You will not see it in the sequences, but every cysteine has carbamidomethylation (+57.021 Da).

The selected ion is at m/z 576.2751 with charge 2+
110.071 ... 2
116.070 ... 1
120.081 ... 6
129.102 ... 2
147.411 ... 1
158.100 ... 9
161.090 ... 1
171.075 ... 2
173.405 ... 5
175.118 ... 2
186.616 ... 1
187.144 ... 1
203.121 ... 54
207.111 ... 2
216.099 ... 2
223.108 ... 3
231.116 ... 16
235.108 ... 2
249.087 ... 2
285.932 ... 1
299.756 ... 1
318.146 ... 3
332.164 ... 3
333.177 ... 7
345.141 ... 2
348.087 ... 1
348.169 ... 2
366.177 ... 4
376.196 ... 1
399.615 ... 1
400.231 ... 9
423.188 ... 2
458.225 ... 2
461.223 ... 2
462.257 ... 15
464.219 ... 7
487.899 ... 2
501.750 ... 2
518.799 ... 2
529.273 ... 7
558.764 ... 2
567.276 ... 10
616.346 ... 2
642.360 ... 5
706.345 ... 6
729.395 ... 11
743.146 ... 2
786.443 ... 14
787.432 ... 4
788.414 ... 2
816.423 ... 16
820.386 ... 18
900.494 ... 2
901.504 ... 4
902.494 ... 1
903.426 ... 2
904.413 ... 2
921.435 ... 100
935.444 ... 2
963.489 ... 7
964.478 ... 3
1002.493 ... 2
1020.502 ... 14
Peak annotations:
333.18: y3 +GEK
464.22: y4 +M
706.35: y6 +EL
820.39: y7 +N
921.44: y8 +T
461.22: y8 2+
1020.50: y9 +V
231.12: b2 +MV
332.16: b3 +T
129.10: y1-H2O
903.43: y8-H2O
904.41: y8-NH3
1002.49: y9-H2O
501.75: y9-H2O 2+
203.12: a2
567.28: parent-H2O 2+
216.10: int TN
345.14: int TNE
458.23: int TNEL
Proposed peptides: {"MVTNELMGEK": "99%"}
PTMs: none; Formula: C47H82N12O17S2; Calculated monoisotopic mass: 1150.5362 Da; Error: -0.5 ppm; Share of listed intensity explained: 60%; Source protein: Transcription termination/antitermination protein NusA (nusA, A0A0D8FWS4); Taxon: Ferrimicrobium acidiphilum; Residues the ladder does not order: E5-L6, G8-K10
Probable second peptide in the scan: STFSSLEPGAR (2+), giving y1 175.12, y4 400.23, b4 423.19, y5 529.27, y6 642.36, y8 816.42, y9 963.49

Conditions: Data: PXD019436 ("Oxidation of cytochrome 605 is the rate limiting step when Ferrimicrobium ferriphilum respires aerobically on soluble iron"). organism=Ferrimicrobium acidiphilum DSM 19497. Conditions of this sample: strain: DSM 19497; material: cells. The peptides result from digestion with trypsin. Precursors were fragmented using HCD; instrument: Orbitrap Fusion.